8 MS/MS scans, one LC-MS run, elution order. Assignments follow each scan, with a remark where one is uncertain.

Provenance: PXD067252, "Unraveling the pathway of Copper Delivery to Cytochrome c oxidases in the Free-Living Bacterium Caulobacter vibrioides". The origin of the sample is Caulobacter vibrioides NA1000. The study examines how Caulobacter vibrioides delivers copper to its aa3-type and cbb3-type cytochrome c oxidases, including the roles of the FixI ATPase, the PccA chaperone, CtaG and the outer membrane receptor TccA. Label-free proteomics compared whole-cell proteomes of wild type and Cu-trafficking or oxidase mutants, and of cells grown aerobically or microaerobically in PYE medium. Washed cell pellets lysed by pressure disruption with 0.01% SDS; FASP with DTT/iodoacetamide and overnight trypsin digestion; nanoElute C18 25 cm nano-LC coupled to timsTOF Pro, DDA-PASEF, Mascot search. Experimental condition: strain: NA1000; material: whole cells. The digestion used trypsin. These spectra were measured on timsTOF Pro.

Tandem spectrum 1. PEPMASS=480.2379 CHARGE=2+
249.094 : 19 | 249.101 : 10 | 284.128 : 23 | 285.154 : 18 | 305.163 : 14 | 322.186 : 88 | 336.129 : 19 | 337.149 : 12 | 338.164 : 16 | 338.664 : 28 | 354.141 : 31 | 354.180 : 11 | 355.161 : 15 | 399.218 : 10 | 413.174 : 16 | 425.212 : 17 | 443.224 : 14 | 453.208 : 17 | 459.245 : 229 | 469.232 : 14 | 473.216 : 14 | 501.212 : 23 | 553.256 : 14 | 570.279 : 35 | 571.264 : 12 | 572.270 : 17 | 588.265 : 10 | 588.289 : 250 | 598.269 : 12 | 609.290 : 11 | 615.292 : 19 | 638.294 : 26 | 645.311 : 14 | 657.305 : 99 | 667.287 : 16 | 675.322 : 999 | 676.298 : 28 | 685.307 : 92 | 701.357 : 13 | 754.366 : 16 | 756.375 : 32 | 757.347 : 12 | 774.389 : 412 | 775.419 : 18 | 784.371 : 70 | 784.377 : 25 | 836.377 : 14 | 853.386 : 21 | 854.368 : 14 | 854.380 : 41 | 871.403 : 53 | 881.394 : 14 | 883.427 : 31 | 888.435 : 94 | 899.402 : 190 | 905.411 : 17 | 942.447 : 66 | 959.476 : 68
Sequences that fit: {"ANVSEHFR": "very strong, 99%"}
Peak assignments:
249.094 : 19 "?" | 249.101 : 10 "?" | 284.128 : 23 "?" | 285.154 : 18 "b(3)" | 305.163 : 14 "y(2)-NH3" | 322.186 : 88 "y(2)" | 336.129 : 19 "int. SEH-H2O" | 337.149 : 12 "?" | 338.164 : 16 "y(5)^2" | 338.664 : 28 "?" | 354.141 : 31 "int. SEH" | 354.180 : 11 "b(4)-H2O" | 355.161 : 15 "b(4)-NH3" | 399.218 : 10 "?" | 413.174 : 16 "?" | 425.212 : 17 "?" | 443.224 : 14 "?" | 453.208 : 17 "int. VSEH" | 459.245 : 229 "y(3)" | 469.232 : 14 "?" | 473.216 : 14 "?" | 501.212 : 23 "int. SEHF" | 553.256 : 14 "?" | 570.279 : 35 "y(4)-H2O" | 571.264 : 12 "y(4)-NH3" | 572.270 : 17 "?" | 588.265 : 10 "?" | 588.289 : 250 "y(4)" | 598.269 : 12 "?" | 609.290 : 11 "?" | 615.292 : 19 "?" | 638.294 : 26 "b(6)" | 645.311 : 14 "?" | 657.305 : 99 "y(5)-H2O" | 667.287 : 16 "?" | 675.322 : 999 "y(5)" | 676.298 : 28 "?" | 685.307 : 92 "?" | 701.357 : 13 "?" | 754.366 : 16 "?" | 756.375 : 32 "y(6)-H2O" | 757.347 : 12 "?" | 774.389 : 412 "y(6)" | 775.419 : 18 "?" | 784.371 : 70 "?" | 784.377 : 25 "?" | 836.377 : 14 "?" | 853.386 : 21 "?" | 854.368 : 14 "?" | 854.380 : 41 "?" | 871.403 : 53 "y(7)-NH3" | 881.394 : 14 "?" | 883.427 : 31 "?" | 888.435 : 94 "y(7)" | 899.402 : 190 "?" | 905.411 : 17 "?" | 942.447 : 66 "?" | 959.476 : 68 "precursor"

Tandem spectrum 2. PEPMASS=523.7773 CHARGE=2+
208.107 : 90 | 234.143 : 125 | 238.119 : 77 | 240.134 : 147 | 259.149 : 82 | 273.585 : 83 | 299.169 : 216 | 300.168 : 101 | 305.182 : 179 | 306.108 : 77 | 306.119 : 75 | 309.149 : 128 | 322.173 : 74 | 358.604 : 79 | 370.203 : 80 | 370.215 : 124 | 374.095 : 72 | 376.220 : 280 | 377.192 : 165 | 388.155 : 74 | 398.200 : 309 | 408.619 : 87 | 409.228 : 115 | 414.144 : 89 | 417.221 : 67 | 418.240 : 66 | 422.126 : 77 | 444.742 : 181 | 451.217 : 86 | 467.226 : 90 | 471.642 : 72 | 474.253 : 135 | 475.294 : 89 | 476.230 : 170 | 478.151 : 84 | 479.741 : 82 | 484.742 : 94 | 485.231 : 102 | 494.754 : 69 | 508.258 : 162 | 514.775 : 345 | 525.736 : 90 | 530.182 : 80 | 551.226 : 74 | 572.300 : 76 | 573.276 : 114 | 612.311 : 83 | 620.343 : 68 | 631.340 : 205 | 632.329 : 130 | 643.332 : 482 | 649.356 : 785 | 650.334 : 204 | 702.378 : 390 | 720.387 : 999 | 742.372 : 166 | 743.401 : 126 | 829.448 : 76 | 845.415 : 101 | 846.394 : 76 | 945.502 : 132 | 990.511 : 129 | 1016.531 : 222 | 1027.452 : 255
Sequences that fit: {"TGS(-h2o)VASSVAASK": "moderate, 70%", "T(-h2o)GSVASSVAASK": "very weak, 15%"}
Localization is not certain.
Peak assignments, assuming the first:
208.107 : 90 "?" | 234.143 : 125 "y(2)" | 238.119 : 77 "?" | 240.134 : 147 "int. S(-h2o)VA" | 259.149 : 82 "?" | 273.585 : 83 "?" | 299.169 : 216 "?" | 300.168 : 101 "?" | 305.182 : 179 "y(3)" | 306.108 : 77 "?" | 306.119 : 75 "?" | 309.149 : 128 "?" | 322.173 : 74 "?" | 358.604 : 79 "?" | 370.203 : 80 "?" | 370.215 : 124 "?" | 374.095 : 72 "?" | 376.220 : 280 "y(4)" | 377.192 : 165 "?" | 388.155 : 74 "?" | 398.200 : 309 "b(5)" | 408.619 : 87 "?" | 409.228 : 115 "?" | 414.144 : 89 "?" | 417.221 : 67 "?" | 418.240 : 66 "?" | 422.126 : 77 "?" | 444.742 : 181 "y(10)^2" | 451.217 : 86 "?" | 467.226 : 90 "b(6)-H2O" | 471.642 : 72 "?" | 474.253 : 135 "?" | 475.294 : 89 "y(5)" | 476.230 : 170 "?" | 478.151 : 84 "?" | 479.741 : 82 "?" | 484.742 : 94 "?" | 485.231 : 102 "b(6)" | 494.754 : 69 "?" | 508.258 : 162 "?" | 514.775 : 345 "precursor-H2O^2" | 525.736 : 90 "?" | 530.182 : 80 "?" | 551.226 : 74 "?" | 572.300 : 76 "?" | 573.276 : 114 "?" | 612.311 : 83 "?" | 620.343 : 68 "?" | 631.340 : 205 "y(7)-H2O" | 632.329 : 130 "y(7)-NH3" | 643.332 : 482 "?" | 649.356 : 785 "y(7)" | 650.334 : 204 "?" | 702.378 : 390 "y(8)-H2O" | 720.387 : 999 "y(8)" | 742.372 : 166 "b(9)" | 743.401 : 126 "?" | 829.448 : 76 "?" | 845.415 : 101 "?" | 846.394 : 76 "?" | 945.502 : 132 "y(11)" | 990.511 : 129 "?" | 1016.531 : 222 "?" | 1027.452 : 255 "?"

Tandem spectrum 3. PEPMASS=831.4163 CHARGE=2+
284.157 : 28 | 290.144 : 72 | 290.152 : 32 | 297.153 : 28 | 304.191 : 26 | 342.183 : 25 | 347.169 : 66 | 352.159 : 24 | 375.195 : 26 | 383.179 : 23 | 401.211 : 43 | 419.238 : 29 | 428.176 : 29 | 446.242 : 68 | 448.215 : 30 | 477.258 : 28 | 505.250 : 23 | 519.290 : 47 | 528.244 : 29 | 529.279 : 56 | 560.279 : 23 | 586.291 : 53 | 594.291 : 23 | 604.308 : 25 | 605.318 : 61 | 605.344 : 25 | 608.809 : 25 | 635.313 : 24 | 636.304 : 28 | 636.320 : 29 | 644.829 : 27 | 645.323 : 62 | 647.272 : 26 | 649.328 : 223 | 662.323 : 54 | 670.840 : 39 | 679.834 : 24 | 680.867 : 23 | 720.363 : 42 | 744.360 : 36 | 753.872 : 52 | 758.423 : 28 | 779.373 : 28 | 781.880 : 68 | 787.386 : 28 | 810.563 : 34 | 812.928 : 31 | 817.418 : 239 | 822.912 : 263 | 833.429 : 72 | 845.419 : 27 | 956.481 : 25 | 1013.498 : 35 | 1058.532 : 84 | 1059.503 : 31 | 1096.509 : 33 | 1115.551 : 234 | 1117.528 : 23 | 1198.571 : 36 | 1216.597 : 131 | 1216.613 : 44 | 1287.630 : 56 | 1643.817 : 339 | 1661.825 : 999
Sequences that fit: {"VGFAATGGT(-h2o)TPAPVYDR": "moderate, 70%", "VGFAATGGTT(-h2o)PAPVYDR": "very weak, 20%"}
Localization is not certain.
Peak assignments, assuming the first:
284.157 : 28 "?" | 290.144 : 72 "y(2)" | 290.152 : 32 "?" | 297.153 : 28 "?" | 304.191 : 26 "?" | 342.183 : 25 "?" | 347.169 : 66 "int. GFAA" | 352.159 : 24 "?" | 375.195 : 26 "b(4)" | 383.179 : 23 "?" | 401.211 : 43 "?" | 419.238 : 29 "?" | 428.176 : 29 "?" | 446.242 : 68 "b(5)" | 448.215 : 30 "?" | 477.258 : 28 "?" | 505.250 : 23 "?" | 519.290 : 47 "?" | 528.244 : 29 "?" | 529.279 : 56 "b(6)-H2O" | 560.279 : 23 "?" | 586.291 : 53 "b(7)-H2O" | 594.291 : 23 "?" | 604.308 : 25 "b(7)" | 605.318 : 61 "?" | 605.344 : 25 "?" | 608.809 : 25 "y(12)^2" | 635.313 : 24 "y(13)-H2O^2" | 636.304 : 28 "?" | 636.320 : 29 "?" | 644.829 : 27 "?" | 645.323 : 62 "?" | 647.272 : 26 "?" | 649.328 : 223 "y(5)" | 662.323 : 54 "?" | 670.840 : 39 "y(14)-H2O^2" | 679.834 : 24 "y(14)^2" | 680.867 : 23 "?" | 720.363 : 42 "y(6)" | 744.360 : 36 "b(9)" | 753.872 : 52 "?" | 758.423 : 28 "?" | 779.373 : 28 "?" | 781.880 : 68 "y(16)^2" | 787.386 : 28 "?" | 810.563 : 34 "?" | 812.928 : 31 "?" | 817.418 : 239 "y(7)" | 822.912 : 263 "precursor-NH3^2" | 833.429 : 72 "?" | 845.419 : 27 "b(10)" | 956.481 : 25 "?" | 1013.498 : 35 "b(12)" | 1058.532 : 84 "y(10)" | 1059.503 : 31 "?" | 1096.509 : 33 "?" | 1115.551 : 234 "y(11)" | 1117.528 : 23 "?" | 1198.571 : 36 "y(12)-H2O" | 1216.597 : 131 "y(12)" | 1216.613 : 44 "?" | 1287.630 : 56 "y(13)" | 1643.817 : 339 "?" | 1661.825 : 999 "precursor"

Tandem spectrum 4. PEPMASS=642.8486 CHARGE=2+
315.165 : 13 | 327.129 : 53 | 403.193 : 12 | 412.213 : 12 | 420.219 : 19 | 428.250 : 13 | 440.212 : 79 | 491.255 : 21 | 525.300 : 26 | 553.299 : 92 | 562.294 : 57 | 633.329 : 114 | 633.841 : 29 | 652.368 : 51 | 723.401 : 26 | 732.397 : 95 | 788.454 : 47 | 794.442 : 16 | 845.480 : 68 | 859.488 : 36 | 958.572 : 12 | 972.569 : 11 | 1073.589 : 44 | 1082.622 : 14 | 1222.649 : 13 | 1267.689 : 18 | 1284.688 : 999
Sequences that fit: {"QT(-h2o)DLLVAAASTGR": "strong, 85%"}
Peak assignments:
315.165 : 13 "?" | 327.129 : 53 "b(3)" | 403.193 : 12 "y(4)-NH3" | 412.213 : 12 "?" | 420.219 : 19 "y(4)" | 428.250 : 13 "?" | 440.212 : 79 "b(4)" | 491.255 : 21 "y(5)" | 525.300 : 26 "a(5)" | 553.299 : 92 "b(5)" | 562.294 : 57 "y(6)" | 633.329 : 114 "y(7)" | 633.841 : 29 "precursor-H2O^2" | 652.368 : 51 "b(6)" | 723.401 : 26 "b(7)" | 732.397 : 95 "y(8)" | 788.454 : 47 "?" | 794.442 : 16 "b(8)" | 845.480 : 68 "y(9)" | 859.488 : 36 "?" | 958.572 : 12 "y(10)" | 972.569 : 11 "?" | 1073.589 : 44 "y(11)" | 1082.622 : 14 "?" | 1222.649 : 13 "?" | 1267.689 : 18 "?" | 1284.688 : 999 "precursor"

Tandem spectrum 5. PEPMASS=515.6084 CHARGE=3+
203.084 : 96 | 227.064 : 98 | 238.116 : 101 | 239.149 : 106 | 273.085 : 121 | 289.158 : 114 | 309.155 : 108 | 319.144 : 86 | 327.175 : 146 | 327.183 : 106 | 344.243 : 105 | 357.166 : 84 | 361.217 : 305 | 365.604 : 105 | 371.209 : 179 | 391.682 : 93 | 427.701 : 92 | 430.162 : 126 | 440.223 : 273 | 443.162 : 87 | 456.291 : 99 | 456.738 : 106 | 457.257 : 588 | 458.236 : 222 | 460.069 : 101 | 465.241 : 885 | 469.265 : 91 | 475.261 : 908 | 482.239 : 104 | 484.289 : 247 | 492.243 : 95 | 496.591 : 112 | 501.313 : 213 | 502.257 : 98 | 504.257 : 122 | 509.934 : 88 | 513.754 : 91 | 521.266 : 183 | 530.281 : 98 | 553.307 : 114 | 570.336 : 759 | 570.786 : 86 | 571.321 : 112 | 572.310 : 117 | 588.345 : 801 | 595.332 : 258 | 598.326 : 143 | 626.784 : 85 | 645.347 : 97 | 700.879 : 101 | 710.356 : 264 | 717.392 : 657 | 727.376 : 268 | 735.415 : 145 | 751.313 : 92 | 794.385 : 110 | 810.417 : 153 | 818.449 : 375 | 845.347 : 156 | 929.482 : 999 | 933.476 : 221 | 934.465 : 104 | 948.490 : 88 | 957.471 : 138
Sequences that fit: {"KQNLQDT(-h2o)FLNSVR": "strong, 90%"}
Peak assignments:
203.084 : 96 "?" | 227.064 : 98 "?" | 238.116 : 101 "?" | 239.149 : 106 "b(2)-H2O" | 273.085 : 121 "?" | 289.158 : 114 "?" | 309.155 : 108 "?" | 319.144 : 86 "?" | 327.175 : 146 "?" | 327.183 : 106 "?" | 344.243 : 105 "?" | 357.166 : 84 "?" | 361.217 : 305 "y(3)" | 365.604 : 105 "?" | 371.209 : 179 "b(3)" | 391.682 : 93 "?" | 427.701 : 92 "?" | 430.162 : 126 "?" | 440.223 : 273 "?" | 443.162 : 87 "?" | 456.291 : 99 "a(4)" | 456.738 : 106 "?" | 457.257 : 588 "y(4)-H2O" | 458.236 : 222 "y(4)-NH3" | 460.069 : 101 "?" | 465.241 : 885 "?" | 469.265 : 91 "?" | 475.261 : 908 "y(4)" | 482.239 : 104 "?" | 484.289 : 247 "b(4)" | 492.243 : 95 "?" | 496.591 : 112 "?" | 501.313 : 213 "?" | 502.257 : 98 "?" | 504.257 : 122 "?" | 509.934 : 88 "precursor-NH3^3" | 513.754 : 91 "?" | 521.266 : 183 "?" | 530.281 : 98 "?" | 553.307 : 114 "?" | 570.336 : 759 "y(5)-H2O" | 570.786 : 86 "?" | 571.321 : 112 "y(5)-NH3" | 572.310 : 117 "?" | 588.345 : 801 "y(5)" | 595.332 : 258 "?" | 598.326 : 143 "?" | 626.784 : 85 "?" | 645.347 : 97 "?" | 700.879 : 101 "?" | 710.356 : 264 "b(6)-NH3" | 717.392 : 657 "y(6)-H2O" | 727.376 : 268 "b(6)" | 735.415 : 145 "y(6)" | 751.313 : 92 "?" | 794.385 : 110 "?" | 810.417 : 153 "b(7)" | 818.449 : 375 "y(7)" | 845.347 : 156 "?" | 929.482 : 999 "a(8)" | 933.476 : 221 "y(8)" | 934.465 : 104 "?" | 948.490 : 88 "?" | 957.471 : 138 "b(8)"

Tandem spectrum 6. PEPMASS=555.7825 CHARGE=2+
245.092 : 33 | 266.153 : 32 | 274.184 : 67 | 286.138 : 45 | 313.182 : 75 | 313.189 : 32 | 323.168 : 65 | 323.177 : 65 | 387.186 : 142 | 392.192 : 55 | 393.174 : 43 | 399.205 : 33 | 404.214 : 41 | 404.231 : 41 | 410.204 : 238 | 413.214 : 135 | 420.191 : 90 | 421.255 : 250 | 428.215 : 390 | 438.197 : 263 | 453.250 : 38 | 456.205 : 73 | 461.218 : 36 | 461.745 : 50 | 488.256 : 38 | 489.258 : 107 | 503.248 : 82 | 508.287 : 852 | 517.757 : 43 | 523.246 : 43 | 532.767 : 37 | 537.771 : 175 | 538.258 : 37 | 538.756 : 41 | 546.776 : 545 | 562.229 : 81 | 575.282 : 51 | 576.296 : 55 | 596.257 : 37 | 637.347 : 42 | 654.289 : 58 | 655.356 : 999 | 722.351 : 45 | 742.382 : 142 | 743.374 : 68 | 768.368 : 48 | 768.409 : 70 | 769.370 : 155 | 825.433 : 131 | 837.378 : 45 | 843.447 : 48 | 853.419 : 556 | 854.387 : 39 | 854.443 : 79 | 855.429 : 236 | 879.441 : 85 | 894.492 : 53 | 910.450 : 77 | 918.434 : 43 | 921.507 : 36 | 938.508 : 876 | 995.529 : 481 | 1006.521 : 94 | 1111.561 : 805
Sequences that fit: {"DGLT(-h2o)SFSFVR": "moderate, 65%", "DGLTS(-h2o)FSFVR": "very weak, 25%"}
Localization is not certain.
Peak assignments, assuming the first:
245.092 : 33 "?" | 266.153 : 32 "?" | 274.184 : 67 "y(2)" | 286.138 : 45 "b(3)" | 313.182 : 75 "?" | 313.189 : 32 "?" | 323.168 : 65 "?" | 323.177 : 65 "?" | 387.186 : 142 "?" | 392.192 : 55 "?" | 393.174 : 43 "?" | 399.205 : 33 "?" | 404.214 : 41 "y(7)-H2O^2" | 404.231 : 41 "y(3)-NH3" | 410.204 : 238 "?" | 413.214 : 135 "y(7)^2" | 420.191 : 90 "?" | 421.255 : 250 "y(3)" | 428.215 : 390 "a(5)" | 438.197 : 263 "b(5)-H2O" | 453.250 : 38 "?" | 456.205 : 73 "b(5)" | 461.218 : 36 "?" | 461.745 : 50 "?" | 488.256 : 38 "?" | 489.258 : 107 "y(9)-H2O^2" | 503.248 : 82 "?" | 508.287 : 852 "y(4)" | 517.757 : 43 "?" | 523.246 : 43 "?" | 532.767 : 37 "?" | 537.771 : 175 "?" | 538.258 : 37 "?" | 538.756 : 41 "?" | 546.776 : 545 "precursor-H2O^2" | 562.229 : 81 "?" | 575.282 : 51 "?" | 576.296 : 55 "?" | 596.257 : 37 "?" | 637.347 : 42 "y(5)-H2O" | 654.289 : 58 "?" | 655.356 : 999 "y(5)" | 722.351 : 45 "?" | 742.382 : 142 "y(6)" | 743.374 : 68 "?" | 768.368 : 48 "?" | 768.409 : 70 "?" | 769.370 : 155 "?" | 825.433 : 131 "y(7)" | 837.378 : 45 "b(8)" | 843.447 : 48 "?" | 853.419 : 556 "?" | 854.387 : 39 "?" | 854.443 : 79 "?" | 855.429 : 236 "?" | 879.441 : 85 "?" | 894.492 : 53 "?" | 910.450 : 77 "?" | 918.434 : 43 "b(9)-H2O" | 921.507 : 36 "?" | 938.508 : 876 "y(8)" | 995.529 : 481 "y(9)" | 1006.521 : 94 "?" | 1111.561 : 805 "?"

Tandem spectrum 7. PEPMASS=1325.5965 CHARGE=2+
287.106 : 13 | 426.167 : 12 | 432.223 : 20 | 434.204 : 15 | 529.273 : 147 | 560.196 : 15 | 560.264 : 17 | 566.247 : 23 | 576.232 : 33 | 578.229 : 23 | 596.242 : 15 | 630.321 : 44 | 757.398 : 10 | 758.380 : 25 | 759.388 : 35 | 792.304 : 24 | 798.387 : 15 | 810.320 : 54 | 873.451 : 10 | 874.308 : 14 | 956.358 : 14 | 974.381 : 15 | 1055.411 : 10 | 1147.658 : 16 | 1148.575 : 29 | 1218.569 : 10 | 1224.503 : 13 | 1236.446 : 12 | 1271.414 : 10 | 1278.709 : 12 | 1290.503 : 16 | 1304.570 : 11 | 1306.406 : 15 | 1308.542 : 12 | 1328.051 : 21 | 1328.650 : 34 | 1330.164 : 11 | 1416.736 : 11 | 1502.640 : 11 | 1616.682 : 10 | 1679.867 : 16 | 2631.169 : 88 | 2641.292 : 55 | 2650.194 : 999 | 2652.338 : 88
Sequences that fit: {"YDDTVDTYN(deam)FAPVNYIQTPQER": "very weak, 15%", "YDDTVDTYNFAPVN(deam)YIQTPQER": "very weak, 10%"}
Localization is not certain.
Peak assignments, assuming the first:
287.106 : 13 "?" | 426.167 : 12 "?" | 432.223 : 20 "y(3)" | 434.204 : 15 "?" | 529.273 : 147 "y(4)" | 560.196 : 15 "?" | 560.264 : 17 "?" | 566.247 : 23 "?" | 576.232 : 33 "b(5)-H2O" | 578.229 : 23 "?" | 596.242 : 15 "?" | 630.321 : 44 "y(5)" | 757.398 : 10 "?" | 758.380 : 25 "y(6)" | 759.388 : 35 "?" | 792.304 : 24 "b(7)-H2O" | 798.387 : 15 "?" | 810.320 : 54 "b(7)" | 873.451 : 10 "?" | 874.308 : 14 "?" | 956.358 : 14 "?" | 974.381 : 15 "?" | 1055.411 : 10 "?" | 1147.658 : 16 "?" | 1148.575 : 29 "y(9)" | 1218.569 : 10 "?" | 1224.503 : 13 "?" | 1236.446 : 12 "?" | 1271.414 : 10 "?" | 1278.709 : 12 "?" | 1290.503 : 16 "?" | 1304.570 : 11 "?" | 1306.406 : 15 "?" | 1308.542 : 12 "?" | 1328.051 : 21 "?" | 1328.650 : 34 "?" | 1330.164 : 11 "?" | 1416.736 : 11 "?" | 1502.640 : 11 "b(13)" | 1616.682 : 10 "b(14)" | 1679.867 : 16 "?" | 2631.169 : 88 "?" | 2641.292 : 55 "?" | 2650.194 : 999 "precursor" | 2652.338 : 88 "?"

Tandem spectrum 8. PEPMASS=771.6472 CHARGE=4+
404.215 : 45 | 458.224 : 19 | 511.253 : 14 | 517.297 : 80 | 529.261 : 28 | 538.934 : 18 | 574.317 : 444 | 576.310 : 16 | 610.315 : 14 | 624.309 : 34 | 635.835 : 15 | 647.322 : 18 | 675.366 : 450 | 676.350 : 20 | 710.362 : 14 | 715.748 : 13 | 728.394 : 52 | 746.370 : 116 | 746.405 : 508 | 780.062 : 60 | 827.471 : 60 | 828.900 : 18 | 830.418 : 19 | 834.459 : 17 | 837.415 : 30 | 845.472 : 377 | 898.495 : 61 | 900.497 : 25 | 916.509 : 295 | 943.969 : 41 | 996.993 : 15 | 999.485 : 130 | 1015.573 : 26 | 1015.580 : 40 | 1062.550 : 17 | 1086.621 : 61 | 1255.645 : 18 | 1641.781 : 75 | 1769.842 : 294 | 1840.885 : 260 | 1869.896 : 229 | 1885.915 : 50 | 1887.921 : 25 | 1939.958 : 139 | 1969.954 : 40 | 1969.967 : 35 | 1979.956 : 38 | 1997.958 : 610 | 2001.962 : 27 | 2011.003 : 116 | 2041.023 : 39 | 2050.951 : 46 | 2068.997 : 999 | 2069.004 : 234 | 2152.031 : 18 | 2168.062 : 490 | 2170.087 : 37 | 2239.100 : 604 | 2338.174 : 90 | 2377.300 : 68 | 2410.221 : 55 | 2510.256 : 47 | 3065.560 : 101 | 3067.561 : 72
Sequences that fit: {"LDPPLHEFLPHTEEDVQAVAVATGLDAAK": "strong, 90%"}
Peak assignments:
404.215 : 45 "y(4)" | 458.224 : 19 "?" | 511.253 : 14 "?" | 517.297 : 80 "y(5)" | 529.261 : 28 "?" | 538.934 : 18 "?" | 574.317 : 444 "y(6)" | 576.310 : 16 "?" | 610.315 : 14 "?" | 624.309 : 34 "int. PLHEF" | 635.835 : 15 "?" | 647.322 : 18 "?" | 675.366 : 450 "y(7)" | 676.350 : 20 "?" | 710.362 : 14 "?" | 715.748 : 13 "?" | 728.394 : 52 "y(8)-H2O" | 746.370 : 116 "?" | 746.405 : 508 "y(8)" | 780.062 : 60 "b(21)^3" | 827.471 : 60 "y(9)-H2O" | 828.900 : 18 "?" | 830.418 : 19 "?" | 834.459 : 17 "?" | 837.415 : 30 "b(23)^3" | 845.472 : 377 "y(9)" | 898.495 : 61 "y(10)-H2O" | 900.497 : 25 "?" | 916.509 : 295 "y(10)" | 943.969 : 41 "?" | 996.993 : 15 "?" | 999.485 : 130 "b(17)^2" | 1015.573 : 26 "?" | 1015.580 : 40 "y(11)" | 1062.550 : 17 "b(9)" | 1086.621 : 61 "y(12)" | 1255.645 : 18 "?" | 1641.781 : 75 "?" | 1769.842 : 294 "?" | 1840.885 : 260 "?" | 1869.896 : 229 "b(16)" | 1885.915 : 50 "?" | 1887.921 : 25 "?" | 1939.958 : 139 "?" | 1969.954 : 40 "?" | 1969.967 : 35 "a(17)" | 1979.956 : 38 "b(17)-H2O" | 1997.958 : 610 "b(17)" | 2001.962 : 27 "?" | 2011.003 : 116 "?" | 2041.023 : 39 "?" | 2050.951 : 46 "?" | 2068.997 : 999 "b(18)" | 2069.004 : 234 "?" | 2152.031 : 18 "?" | 2168.062 : 490 "b(19)" | 2170.087 : 37 "?" | 2239.100 : 604 "b(20)" | 2338.174 : 90 "b(21)" | 2377.300 : 68 "?" | 2410.221 : 55 "?" | 2510.256 : 47 "b(23)" | 3065.560 : 101 "?" | 3067.561 : 72 "?"